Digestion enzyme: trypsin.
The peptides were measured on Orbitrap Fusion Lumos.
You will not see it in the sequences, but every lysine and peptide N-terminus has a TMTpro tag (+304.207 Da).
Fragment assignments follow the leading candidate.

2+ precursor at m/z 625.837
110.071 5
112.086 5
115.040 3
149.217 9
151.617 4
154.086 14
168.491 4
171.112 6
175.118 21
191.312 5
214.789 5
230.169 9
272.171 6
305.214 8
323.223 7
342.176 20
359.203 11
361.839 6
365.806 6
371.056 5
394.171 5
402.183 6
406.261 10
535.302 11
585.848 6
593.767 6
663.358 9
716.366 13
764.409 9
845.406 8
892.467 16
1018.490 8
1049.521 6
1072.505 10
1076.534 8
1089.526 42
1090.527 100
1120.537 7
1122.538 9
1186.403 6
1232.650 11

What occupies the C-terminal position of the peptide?
Arginine, written R.

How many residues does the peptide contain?
Number of residues: 8.

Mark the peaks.
y1 +R = 175.118, y3 +PS = 359.203, y6 +QTQ = 716.366, y7 +E = 845.406, b1 +T = 406.261, b2 +E = 535.302, b3 +Q = 663.358, b4 +T = 764.409, b5 +Q = 892.467, y3-NH3 = 342.176, immonium R-NH3 = 112.086, whole tag = 305.214

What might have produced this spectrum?
TEQTQPSR
Probability: 99%

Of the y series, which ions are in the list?
y1, y3, y6 and y7.